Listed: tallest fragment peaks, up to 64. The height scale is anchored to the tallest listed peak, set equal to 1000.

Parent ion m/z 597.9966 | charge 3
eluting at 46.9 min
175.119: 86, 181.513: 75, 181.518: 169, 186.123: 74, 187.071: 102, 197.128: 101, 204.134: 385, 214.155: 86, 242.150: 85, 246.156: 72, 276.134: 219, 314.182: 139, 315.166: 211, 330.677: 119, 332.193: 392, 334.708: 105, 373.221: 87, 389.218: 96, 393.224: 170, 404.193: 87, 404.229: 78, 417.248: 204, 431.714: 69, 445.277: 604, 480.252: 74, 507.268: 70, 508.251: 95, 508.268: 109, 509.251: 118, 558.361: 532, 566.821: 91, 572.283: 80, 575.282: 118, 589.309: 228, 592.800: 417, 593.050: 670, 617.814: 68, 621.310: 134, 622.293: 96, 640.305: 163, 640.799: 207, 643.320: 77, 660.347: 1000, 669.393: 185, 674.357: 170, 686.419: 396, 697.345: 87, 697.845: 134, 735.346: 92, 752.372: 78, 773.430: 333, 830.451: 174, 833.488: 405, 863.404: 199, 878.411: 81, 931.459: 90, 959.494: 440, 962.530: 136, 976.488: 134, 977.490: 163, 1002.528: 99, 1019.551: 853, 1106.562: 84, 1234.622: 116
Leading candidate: KQFGQAIGEFQLIQGK (very high)
Modifications: none | Elemental formula: C82H130N22O23 | Error: +0.0 ppm | Bond coverage: 11 of 15 | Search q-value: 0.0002 | From protein: Isovaleryl-CoA dehydrogenase, mitochondrial (CHLRE_06g296400v5, A8IPE0) | Residues: 308-323 | Species: Chlamydomonas reinhardtii
Fragment ions: {"660.35": "b6+", "1019.55": "y9+", "445.28": "y4+", "558.36": "y5+", "959.49": "b9+", "833.49": "y7+", "686.42": "y6+", "332.19": "y3+", "204.13": "y2+", "773.43": "b7+", "589.31": "b5+", "276.13": "internal QF", "315.17": "y3-NH3+", "417.25": "y7++", "669.39": "y6-NH3+", "830.45": "b8+", "674.36": "b12++", "314.18": "y3-H2O+", "962.53": "y8+", "330.68": "b6++", "1234.62": "b11+", "187.07": "internal GE", "1002.53": "y9-NH3+", "389.22": "internal FQL", "566.82": "y10++", "404.19": "internal FGQA", "214.16": "internal QL-CO", "242.15": "internal QL", "1106.56": "b10+", "572.28": "b5-NH3+", "404.23": "b3+", "643.32": "b6-NH3+", "186.12": "y2-H2O+", "480.25": "b9++", "617.81": "b11++"}

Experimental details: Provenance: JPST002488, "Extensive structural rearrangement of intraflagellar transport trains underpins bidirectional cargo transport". Source species: Chlamydomonas reinhardtii. Sample details: strain: CC-4422 (dhc1b-3, mt+); genotype: dhc1b-3 temperature-sensitive dynein-2 heavy chain mutant; material: cilia; treatment: 34 °C for 10 hours, in situ DSSO cross-linking; medium: Tris-acetate-phosphate (TAP); extract: DSSO cross-linked peptides, size exclusion chromatography fraction; fraction: SEC C4. Enzyme used for proteolysis: trypsin. The instrument was Orbitrap Eclipse.